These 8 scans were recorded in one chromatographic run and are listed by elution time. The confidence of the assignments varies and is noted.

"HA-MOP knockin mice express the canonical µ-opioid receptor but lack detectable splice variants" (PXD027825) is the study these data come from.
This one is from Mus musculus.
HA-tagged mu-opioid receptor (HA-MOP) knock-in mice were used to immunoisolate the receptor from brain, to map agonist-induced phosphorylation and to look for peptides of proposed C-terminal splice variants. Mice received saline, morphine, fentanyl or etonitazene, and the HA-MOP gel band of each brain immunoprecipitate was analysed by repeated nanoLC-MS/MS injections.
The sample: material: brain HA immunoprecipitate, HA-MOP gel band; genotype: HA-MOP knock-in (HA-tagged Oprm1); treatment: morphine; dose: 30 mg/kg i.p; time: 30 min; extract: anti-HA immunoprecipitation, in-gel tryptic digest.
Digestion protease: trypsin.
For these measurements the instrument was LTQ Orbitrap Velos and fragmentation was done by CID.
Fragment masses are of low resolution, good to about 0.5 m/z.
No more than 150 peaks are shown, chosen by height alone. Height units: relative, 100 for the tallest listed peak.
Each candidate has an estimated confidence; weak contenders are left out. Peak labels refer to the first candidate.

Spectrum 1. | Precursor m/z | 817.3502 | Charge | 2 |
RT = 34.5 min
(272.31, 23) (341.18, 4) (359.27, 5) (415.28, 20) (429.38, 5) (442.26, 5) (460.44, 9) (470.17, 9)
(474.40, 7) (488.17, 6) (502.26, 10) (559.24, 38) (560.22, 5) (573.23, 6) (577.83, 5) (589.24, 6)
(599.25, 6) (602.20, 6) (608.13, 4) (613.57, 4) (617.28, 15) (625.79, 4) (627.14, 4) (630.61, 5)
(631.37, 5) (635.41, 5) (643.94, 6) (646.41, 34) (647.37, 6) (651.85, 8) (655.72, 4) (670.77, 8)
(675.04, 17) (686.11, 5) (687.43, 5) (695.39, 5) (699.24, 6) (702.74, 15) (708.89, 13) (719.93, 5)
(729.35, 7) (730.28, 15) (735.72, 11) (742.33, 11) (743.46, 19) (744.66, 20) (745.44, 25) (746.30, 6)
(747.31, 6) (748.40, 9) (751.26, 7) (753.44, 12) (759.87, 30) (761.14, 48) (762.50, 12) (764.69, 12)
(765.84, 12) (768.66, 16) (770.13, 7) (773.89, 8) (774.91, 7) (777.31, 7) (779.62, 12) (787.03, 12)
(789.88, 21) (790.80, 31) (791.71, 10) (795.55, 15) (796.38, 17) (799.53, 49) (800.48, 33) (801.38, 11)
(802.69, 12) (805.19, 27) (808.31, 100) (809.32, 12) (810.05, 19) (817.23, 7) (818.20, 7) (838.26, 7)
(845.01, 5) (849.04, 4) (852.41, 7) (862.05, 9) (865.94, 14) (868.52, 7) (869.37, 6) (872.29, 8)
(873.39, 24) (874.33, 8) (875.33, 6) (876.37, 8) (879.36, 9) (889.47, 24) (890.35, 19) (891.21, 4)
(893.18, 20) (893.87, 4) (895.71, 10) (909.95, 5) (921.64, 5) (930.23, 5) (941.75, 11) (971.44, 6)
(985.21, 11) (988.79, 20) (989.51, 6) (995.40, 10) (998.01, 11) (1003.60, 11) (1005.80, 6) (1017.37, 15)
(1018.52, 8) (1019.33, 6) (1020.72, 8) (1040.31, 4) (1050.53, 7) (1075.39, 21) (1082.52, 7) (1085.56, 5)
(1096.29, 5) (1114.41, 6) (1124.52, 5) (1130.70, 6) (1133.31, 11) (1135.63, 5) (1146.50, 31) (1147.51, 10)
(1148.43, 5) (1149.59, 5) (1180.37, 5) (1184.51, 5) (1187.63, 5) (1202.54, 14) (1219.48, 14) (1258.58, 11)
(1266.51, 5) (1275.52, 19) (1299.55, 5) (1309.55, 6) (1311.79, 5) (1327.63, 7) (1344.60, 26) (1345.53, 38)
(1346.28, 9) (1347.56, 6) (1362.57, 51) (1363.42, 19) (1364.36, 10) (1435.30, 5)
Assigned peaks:
- y2, 272.31
- y3, 415.28
- y4, 502.26
- y5, 559.24
- y6, 646.41
- y7, 761.14
- y8, 889.47
- y9, 1017.37
- y10, 1146.50
- y11, 1275.52
- y13++, 753.44
- b4, 359.27
- b5, 488.17
- b6, 617.28
- b7, 745.44
- b8, 873.39
- b10, 1075.39
- b12, 1219.48
- b13, 1362.57
- y11-NH3, 1258.58
- b4-H2O, 341.18
- b5-H2O, 470.17
- b6-H2O, 599.25
- b9-NH3, 971.44
- b11-H2O, 1114.41
- b12-NH3, 1202.54
- b13-H2O, 1344.60
- b13-NH3, 1345.53
- a6, 589.24
- parent-H2O++, 808.31
- y5 isotope, 560.22
- y6 isotope, 647.37
- b7 isotope, 746.30
- b8 isotope, 874.33
- y9 isotope, 1018.52
- y10 isotope, 1147.51
- b13 isotope, 1363.42
Best match: GATEEEQQDSGSE[Methyl]PR
Estimated probability: 90%

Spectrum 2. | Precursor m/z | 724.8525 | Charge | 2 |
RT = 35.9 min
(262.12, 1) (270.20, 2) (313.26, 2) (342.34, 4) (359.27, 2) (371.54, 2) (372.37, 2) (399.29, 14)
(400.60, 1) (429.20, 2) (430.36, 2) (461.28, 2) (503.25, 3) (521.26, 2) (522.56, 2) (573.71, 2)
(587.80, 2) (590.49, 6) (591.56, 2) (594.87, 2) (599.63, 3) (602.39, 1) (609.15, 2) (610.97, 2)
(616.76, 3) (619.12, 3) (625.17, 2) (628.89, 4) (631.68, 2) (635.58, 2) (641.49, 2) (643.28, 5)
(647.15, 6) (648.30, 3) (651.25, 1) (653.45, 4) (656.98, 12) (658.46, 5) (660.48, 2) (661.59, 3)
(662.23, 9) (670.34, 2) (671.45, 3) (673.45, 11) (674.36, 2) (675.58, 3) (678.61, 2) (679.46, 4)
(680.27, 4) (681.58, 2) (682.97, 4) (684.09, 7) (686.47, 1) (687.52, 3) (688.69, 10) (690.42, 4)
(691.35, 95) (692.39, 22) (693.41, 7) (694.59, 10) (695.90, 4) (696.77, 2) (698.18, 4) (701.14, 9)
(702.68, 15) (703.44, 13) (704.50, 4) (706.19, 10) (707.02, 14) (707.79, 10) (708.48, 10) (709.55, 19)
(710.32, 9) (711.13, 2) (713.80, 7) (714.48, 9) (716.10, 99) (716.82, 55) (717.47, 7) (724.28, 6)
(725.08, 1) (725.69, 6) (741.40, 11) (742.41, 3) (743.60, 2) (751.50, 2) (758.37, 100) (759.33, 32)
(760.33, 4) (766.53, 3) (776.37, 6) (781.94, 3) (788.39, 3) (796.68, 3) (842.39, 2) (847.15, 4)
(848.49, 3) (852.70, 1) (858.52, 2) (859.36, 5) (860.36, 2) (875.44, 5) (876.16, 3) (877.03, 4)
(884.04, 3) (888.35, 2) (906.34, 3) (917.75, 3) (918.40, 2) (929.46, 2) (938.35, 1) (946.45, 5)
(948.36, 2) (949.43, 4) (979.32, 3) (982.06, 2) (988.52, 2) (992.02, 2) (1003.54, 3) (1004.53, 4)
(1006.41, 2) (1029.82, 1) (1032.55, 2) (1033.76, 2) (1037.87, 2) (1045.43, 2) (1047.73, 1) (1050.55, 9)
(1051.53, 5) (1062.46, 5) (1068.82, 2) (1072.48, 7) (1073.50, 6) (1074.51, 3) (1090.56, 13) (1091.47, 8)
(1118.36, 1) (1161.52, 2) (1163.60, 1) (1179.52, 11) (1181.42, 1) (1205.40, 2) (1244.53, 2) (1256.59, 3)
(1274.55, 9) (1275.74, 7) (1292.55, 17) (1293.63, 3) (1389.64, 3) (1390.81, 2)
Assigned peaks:
- y3, 359.27
- y5, 503.25
- y7, 691.35
- y9, 949.43
- y10, 1050.55
- y11, 1179.52
- y12, 1292.55
- b2, 270.20
- b3, 399.29
- b5, 643.28
- b6, 758.37
- b7, 859.36
- b8, 946.45
- b9, 1003.54
- b10, 1090.56
- b12, 1274.55
- y8-H2O, 788.39
- y10-H2O, 1032.55
- b6-NH3, 741.40
- b10-H2O, 1072.48
- b12-H2O, 1256.59
- parent-H2O++, 716.10
- parent-NH3++, 716.82
- y7 isotope, 692.39
- b6-NH3 isotope, 742.41
- b6 isotope, 759.33
- b7 isotope, 860.36
- y10 isotope, 1051.53
- b10 isotope, 1091.47
- b12 isotope, 1275.74
- y12 isotope, 1293.63
Best match: RLETE[Methyl]DTSGSPSR
Estimated probability: 85%

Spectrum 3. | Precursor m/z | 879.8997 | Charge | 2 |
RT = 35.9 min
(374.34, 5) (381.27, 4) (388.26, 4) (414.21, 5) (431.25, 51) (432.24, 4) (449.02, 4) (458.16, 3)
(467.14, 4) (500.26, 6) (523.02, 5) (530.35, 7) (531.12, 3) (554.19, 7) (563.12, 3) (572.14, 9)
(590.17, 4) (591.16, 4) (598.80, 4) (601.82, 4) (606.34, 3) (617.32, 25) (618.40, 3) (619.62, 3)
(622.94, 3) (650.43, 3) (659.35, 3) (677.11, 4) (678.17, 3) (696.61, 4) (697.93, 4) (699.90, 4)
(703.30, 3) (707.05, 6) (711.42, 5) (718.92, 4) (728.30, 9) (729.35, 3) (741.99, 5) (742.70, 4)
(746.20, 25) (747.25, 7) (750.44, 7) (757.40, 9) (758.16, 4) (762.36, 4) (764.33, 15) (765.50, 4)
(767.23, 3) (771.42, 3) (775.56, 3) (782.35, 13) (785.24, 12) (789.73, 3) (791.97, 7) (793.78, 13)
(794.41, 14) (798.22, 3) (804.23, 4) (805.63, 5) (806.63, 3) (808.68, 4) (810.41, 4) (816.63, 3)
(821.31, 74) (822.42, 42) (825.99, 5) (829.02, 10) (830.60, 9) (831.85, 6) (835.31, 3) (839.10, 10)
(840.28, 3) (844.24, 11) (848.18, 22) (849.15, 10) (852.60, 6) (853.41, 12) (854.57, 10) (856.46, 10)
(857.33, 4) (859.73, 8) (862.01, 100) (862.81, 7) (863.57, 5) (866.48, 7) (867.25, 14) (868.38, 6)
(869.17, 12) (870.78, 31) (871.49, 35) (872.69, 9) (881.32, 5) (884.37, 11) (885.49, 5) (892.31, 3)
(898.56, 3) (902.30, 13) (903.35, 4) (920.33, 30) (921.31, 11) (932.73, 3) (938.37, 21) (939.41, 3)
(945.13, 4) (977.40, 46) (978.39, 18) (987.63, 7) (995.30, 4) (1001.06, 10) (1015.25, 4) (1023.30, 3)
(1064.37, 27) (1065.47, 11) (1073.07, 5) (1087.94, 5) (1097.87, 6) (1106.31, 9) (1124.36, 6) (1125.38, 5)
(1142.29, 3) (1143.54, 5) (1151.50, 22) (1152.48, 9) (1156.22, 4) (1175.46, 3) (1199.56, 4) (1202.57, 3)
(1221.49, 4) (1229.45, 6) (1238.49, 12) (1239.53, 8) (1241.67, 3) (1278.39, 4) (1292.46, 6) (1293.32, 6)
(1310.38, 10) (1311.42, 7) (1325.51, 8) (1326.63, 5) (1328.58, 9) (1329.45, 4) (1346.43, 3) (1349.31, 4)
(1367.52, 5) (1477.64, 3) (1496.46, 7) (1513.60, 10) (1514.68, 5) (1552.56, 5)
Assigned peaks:
- y4, 431.25
- y5, 530.35
- y6, 617.32
- y7, 764.33
- y8, 821.31
- y9, 920.33
- y10, 977.40
- y11, 1064.37
- y12, 1151.50
- y13, 1238.49
- y14, 1325.51
- y17++, 793.78
- b9, 782.35
- b11, 938.37
- b12, 995.30
- b14, 1229.45
- b15, 1328.58
- b17, 1513.60
- y4-NH3, 414.21
- y13-NH3, 1221.49
- b7-H2O, 590.17
- b16-H2O, 1367.52
- b18-H2O, 1552.56
- parent-H2O++, 870.78
- y4 isotope, 432.24
- y6 isotope, 618.40
- y7 isotope, 765.50
- y8 isotope, 822.42
- y9 isotope, 921.31
- b11 isotope, 939.41
- y10 isotope, 978.39
- y11 isotope, 1065.47
- y12 isotope, 1152.48
- y13 isotope, 1239.53
- y14 isotope, 1326.63
- b15 isotope, 1329.45
- b17 isotope, 1514.68
Best match: ATSSSSSSSGVGM[Oxidation]SVGQGR[Methyl]
Estimated probability: 85%

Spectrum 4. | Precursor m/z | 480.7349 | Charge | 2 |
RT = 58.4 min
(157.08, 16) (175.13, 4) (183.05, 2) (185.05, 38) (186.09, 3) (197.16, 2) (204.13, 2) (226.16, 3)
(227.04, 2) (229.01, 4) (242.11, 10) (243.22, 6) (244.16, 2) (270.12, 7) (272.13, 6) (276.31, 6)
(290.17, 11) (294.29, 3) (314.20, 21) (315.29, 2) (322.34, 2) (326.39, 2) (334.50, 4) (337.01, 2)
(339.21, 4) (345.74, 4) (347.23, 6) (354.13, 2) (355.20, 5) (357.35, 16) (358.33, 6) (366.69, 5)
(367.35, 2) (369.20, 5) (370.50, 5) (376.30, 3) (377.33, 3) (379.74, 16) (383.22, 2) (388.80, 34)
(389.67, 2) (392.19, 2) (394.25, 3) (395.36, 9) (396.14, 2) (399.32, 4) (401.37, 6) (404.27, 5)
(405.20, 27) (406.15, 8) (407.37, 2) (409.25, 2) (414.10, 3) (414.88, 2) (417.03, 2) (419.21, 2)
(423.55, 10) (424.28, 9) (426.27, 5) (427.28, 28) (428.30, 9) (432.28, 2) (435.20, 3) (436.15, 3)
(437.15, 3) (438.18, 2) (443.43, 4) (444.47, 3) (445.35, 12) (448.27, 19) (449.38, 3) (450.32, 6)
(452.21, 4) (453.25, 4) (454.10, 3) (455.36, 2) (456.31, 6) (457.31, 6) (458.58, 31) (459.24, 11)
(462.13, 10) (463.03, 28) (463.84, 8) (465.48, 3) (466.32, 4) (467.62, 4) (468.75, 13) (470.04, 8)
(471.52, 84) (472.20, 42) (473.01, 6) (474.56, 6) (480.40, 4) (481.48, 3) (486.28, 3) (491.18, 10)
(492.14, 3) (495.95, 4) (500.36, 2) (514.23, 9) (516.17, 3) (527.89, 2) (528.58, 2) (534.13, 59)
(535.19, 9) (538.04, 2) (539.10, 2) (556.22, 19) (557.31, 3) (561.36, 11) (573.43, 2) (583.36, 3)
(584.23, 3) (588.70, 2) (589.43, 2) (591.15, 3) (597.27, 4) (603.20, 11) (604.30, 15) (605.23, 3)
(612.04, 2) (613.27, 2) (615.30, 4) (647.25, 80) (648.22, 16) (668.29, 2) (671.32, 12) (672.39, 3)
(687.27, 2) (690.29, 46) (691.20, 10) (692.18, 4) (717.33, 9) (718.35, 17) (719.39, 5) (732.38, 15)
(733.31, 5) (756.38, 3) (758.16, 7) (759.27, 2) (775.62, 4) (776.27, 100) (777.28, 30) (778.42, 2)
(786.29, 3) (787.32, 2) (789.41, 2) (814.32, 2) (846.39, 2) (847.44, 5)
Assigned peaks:
- y1, 175.13
- y2, 290.17
- y3, 405.20
- y4, 534.13
- y5, 647.25
- y6, 776.27
- y6++, 388.80
- y7++, 445.35
- b2, 185.05
- b3, 314.20
- b4, 427.28
- b5, 556.22
- b6, 671.32
- b7, 786.29
- y2-H2O, 272.13
- y4-H2O, 516.17
- a2 or y1-H2O, 157.08
- parent-H2O++, 471.52
- y3 isotope, 406.15
- b4 isotope, 428.30
- y4 isotope, 535.19
- b5 isotope, 557.31
- y5 isotope, 648.22
- b6 isotope, 672.39
- y6 isotope, 777.28
- b7 isotope, 787.32
Best match: ALELEN[Deamidated]DR
Estimated probability: 99%

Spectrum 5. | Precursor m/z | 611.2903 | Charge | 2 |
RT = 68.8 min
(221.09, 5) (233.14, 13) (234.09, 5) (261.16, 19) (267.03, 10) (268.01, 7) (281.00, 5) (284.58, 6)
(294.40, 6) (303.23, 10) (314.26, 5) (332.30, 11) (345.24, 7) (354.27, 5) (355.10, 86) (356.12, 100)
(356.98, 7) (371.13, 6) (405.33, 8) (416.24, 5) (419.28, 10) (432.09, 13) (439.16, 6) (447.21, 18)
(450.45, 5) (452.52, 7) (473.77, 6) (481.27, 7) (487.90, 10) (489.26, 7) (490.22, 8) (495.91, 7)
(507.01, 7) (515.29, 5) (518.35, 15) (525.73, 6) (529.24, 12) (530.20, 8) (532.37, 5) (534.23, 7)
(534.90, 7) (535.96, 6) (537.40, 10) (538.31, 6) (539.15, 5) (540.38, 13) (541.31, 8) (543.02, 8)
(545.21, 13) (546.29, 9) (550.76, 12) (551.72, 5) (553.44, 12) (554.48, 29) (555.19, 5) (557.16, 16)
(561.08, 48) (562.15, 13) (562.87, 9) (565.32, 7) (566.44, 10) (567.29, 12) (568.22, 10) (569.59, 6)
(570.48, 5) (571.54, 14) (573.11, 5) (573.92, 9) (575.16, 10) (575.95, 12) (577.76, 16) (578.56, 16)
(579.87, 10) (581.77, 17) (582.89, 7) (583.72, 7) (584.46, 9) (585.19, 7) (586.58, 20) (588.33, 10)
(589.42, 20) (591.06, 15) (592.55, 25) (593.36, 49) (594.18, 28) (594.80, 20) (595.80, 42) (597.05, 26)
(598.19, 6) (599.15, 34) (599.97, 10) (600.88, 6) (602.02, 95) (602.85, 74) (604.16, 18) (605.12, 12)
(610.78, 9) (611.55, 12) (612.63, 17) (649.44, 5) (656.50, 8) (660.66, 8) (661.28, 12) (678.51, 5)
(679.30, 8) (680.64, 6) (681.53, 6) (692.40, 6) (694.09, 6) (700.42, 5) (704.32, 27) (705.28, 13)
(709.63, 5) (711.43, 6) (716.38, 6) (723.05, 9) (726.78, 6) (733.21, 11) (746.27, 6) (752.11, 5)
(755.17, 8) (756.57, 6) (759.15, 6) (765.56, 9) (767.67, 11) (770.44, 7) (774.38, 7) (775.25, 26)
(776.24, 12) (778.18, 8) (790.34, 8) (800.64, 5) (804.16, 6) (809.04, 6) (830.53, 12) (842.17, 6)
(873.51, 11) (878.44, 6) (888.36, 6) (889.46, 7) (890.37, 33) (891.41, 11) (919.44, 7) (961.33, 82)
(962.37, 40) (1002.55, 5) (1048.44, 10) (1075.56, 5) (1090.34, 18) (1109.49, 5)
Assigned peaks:
- y2, 303.23
- y3, 432.09
- y4, 561.08
- y5, 704.32
- y6, 775.25
- y7, 890.37
- y8, 961.33
- b2, 261.16
- b3, 332.30
- b4, 447.21
- b6, 661.28
- b7, 790.34
- b8, 919.44
- b3-H2O, 314.26
- a2, 233.14
- a4, 419.28
- parent-H2O++, 602.02
- y4 isotope, 562.15
- y5 isotope, 705.28
- y6 isotope, 776.24
- y7 isotope, 891.41
- y8 isotope, 962.37
Best match: LFADAE[Methyl]EEQR
Estimated probability: 85%

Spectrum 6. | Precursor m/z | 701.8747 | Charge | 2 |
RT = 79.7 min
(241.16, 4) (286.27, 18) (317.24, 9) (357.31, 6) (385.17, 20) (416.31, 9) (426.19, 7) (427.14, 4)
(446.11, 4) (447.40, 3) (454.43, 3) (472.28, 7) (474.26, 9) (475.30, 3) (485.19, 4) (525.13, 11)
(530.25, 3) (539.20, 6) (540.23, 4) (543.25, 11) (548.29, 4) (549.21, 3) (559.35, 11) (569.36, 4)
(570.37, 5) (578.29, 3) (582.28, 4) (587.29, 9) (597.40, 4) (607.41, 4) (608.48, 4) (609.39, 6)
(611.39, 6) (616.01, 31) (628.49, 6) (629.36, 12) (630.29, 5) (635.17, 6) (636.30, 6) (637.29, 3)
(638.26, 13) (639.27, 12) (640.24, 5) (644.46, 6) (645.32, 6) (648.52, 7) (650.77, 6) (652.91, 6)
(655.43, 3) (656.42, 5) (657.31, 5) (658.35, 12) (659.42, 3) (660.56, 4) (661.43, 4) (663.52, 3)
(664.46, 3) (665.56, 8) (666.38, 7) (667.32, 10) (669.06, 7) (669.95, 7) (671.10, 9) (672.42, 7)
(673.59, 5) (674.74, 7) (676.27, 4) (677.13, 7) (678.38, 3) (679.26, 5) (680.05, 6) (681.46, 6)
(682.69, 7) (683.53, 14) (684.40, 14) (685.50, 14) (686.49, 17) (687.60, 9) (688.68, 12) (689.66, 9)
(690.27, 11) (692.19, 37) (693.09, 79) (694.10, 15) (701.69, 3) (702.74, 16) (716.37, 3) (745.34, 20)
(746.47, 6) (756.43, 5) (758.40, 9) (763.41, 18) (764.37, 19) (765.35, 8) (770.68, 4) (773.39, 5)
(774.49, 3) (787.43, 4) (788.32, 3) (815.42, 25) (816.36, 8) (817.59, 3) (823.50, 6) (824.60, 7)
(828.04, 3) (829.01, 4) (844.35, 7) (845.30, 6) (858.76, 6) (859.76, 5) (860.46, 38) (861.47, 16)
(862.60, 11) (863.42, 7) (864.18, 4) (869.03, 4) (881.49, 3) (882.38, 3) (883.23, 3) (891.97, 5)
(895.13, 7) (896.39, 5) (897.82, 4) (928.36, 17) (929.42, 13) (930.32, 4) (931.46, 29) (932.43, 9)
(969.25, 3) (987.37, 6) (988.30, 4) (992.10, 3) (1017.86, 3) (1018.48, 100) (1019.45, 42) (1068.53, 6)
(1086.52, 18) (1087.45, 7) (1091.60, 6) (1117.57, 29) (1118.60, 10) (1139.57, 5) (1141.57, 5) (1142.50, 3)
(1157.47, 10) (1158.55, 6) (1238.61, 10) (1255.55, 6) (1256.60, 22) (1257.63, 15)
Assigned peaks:
- y3, 317.24
- y4, 416.31
- y5, 559.35
- y7, 745.34
- y8, 860.46
- y9, 931.46
- y10, 1018.48
- y11, 1117.57
- y12++, 616.01
- b3, 286.27
- b4, 385.17
- b5, 472.28
- b6, 543.25
- b7, 658.35
- b9, 844.35
- b10, 987.37
- b11, 1086.52
- b12, 1157.47
- b13, 1256.60
- b11-H2O, 1068.53
- b12-H2O, 1139.57
- b13-H2O, 1238.61
- a4, 357.31
- parent-H2O++, 693.09
- b7 isotope, 659.42
- y7 isotope, 746.47
- y8 isotope, 861.47
- y9 isotope, 932.43
- b10 isotope, 988.30
- y10 isotope, 1019.45
- b11 isotope, 1087.45
- y11 isotope, 1118.60
- b12 isotope, 1158.55
- b13 isotope, 1257.63
Best match: TALVSADGEE[Methyl]VAVK
Estimated probability: 75%
Alternatives: TALVSADGE[Methyl]EVAVK (confidence 15%)

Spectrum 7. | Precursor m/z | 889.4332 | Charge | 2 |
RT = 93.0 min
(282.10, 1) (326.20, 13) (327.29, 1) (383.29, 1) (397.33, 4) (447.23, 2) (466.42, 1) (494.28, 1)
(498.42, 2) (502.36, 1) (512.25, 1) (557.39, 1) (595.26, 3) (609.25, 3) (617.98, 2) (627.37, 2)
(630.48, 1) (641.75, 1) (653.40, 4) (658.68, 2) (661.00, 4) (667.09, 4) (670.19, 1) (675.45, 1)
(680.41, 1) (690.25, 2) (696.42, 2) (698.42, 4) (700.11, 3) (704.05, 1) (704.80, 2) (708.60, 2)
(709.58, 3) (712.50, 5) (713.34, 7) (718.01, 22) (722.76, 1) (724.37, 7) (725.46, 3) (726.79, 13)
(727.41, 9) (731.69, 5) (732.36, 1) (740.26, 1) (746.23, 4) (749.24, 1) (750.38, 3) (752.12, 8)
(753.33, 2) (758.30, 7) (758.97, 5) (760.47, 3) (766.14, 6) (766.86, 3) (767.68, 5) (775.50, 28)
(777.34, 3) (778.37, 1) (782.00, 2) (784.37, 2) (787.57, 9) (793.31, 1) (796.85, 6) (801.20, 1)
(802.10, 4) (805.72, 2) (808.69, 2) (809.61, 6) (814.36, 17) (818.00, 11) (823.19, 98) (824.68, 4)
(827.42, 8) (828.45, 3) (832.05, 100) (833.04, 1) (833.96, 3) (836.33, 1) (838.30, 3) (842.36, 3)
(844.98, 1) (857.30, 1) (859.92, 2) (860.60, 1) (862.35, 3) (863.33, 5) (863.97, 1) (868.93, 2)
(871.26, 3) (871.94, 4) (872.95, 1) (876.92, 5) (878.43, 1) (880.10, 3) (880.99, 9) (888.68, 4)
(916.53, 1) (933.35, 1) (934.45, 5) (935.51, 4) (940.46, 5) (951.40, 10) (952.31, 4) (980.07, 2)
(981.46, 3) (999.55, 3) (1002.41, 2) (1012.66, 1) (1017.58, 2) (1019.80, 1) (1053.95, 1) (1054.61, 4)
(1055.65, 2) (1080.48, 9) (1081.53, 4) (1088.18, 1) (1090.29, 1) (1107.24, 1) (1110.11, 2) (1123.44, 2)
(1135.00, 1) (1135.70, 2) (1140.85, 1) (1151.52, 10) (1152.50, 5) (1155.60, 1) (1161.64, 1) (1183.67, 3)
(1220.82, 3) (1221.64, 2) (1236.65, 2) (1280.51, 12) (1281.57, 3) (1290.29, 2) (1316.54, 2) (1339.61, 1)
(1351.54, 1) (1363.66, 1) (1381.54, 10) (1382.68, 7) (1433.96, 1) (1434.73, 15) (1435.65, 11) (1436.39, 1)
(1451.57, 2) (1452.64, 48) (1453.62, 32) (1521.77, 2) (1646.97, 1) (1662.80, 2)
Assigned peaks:
- y3, 326.20
- y4, 397.33
- y5, 498.42
- y7, 698.42
- y8, 827.42
- y9, 940.46
- y10, 1054.61
- y11, 1183.67
- y14++, 782.00
- b5, 595.26
- b6, 724.37
- b7, 838.30
- b8, 951.40
- b9, 1080.48
- b10, 1151.52
- b11, 1280.51
- b12, 1381.54
- b13, 1452.64
- b13++, 726.79
- b14++, 775.50
- b15, 1662.80
- b15++, 832.05
- y6-H2O, 609.25
- b8-NH3, 934.45
- b13-H2O, 1434.73
- b13-H2O++, 718.01
- a6, 696.42
- b6 isotope, 725.46
- y8 isotope, 828.45
- b8-NH3 isotope, 935.51
- b8 isotope, 952.31
- y10 isotope, 1055.65
- b9 isotope, 1081.53
- b10 isotope, 1152.50
- b11 isotope, 1281.57
- b12 isotope, 1382.68
- b13 isotope, 1453.62
Best match: TNHQ[Deamidated]LENLEAETAPLP
Estimated probability: 65%
Alternatives: TN[Deamidated]HQLENLEAETAPLP (confidence 30%)

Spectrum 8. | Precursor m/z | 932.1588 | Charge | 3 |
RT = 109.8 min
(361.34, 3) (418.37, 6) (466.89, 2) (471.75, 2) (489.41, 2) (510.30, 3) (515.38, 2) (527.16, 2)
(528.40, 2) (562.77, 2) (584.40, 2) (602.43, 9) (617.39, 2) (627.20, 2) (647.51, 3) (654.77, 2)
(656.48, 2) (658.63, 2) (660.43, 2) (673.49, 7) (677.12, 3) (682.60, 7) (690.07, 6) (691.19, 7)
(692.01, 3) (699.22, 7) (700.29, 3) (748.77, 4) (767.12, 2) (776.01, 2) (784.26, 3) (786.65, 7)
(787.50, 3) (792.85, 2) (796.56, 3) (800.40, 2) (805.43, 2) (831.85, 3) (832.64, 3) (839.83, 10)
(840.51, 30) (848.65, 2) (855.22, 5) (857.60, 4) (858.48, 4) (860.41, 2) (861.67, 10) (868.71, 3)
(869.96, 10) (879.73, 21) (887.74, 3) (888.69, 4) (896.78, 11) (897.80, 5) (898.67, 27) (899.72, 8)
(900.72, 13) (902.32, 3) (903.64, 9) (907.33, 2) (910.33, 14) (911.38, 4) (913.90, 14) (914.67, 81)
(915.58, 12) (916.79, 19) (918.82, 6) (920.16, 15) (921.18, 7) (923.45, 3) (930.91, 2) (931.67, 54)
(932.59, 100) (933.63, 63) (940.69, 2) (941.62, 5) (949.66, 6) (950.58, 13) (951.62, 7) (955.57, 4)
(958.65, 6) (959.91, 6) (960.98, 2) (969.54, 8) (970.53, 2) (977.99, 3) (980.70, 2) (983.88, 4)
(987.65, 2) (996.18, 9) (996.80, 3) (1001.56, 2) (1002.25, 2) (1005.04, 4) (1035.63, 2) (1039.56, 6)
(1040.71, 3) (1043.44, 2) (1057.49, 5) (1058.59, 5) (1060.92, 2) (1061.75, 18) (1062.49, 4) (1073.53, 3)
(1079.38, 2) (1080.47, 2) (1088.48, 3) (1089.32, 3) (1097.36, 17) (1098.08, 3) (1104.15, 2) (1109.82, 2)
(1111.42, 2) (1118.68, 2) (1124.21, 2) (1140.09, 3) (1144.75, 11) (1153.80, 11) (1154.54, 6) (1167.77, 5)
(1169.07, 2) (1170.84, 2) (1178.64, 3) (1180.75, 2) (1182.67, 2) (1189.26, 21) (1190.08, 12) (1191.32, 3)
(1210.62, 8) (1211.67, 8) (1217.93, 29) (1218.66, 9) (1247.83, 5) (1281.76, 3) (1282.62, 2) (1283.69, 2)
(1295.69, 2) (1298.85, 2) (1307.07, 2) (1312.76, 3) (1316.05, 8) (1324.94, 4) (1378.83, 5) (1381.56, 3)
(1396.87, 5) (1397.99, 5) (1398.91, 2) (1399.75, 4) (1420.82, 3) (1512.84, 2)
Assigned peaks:
- y3, 361.34
- y4, 418.37
- y5, 489.41
- y6, 602.43
- y7, 673.49
- y8, 786.65
- y9, 857.60
- y10, 958.65
- y12, 1170.84
- y14, 1396.87
- y14++, 699.22
- b10, 1111.42
- b11, 1210.62
- b18++, 969.54
- b21++, 1097.36
- b23++, 1189.26
- b24++, 1217.93
- y9-NH3, 840.51
- b19-H2O++, 996.18
- b22-H2O++, 1144.75
- b17-H2O++ or b17-NH3++, 910.33
- b20++ or y21-H2O++, 1061.75
- b22++ or y12-NH3, 1153.80
- y8 isotope, 787.50
- y14 isotope, 1397.99
Best match: NDANPE[Methyl]THAFVTSPEIVTALAIAGTLK
Estimated probability: 65%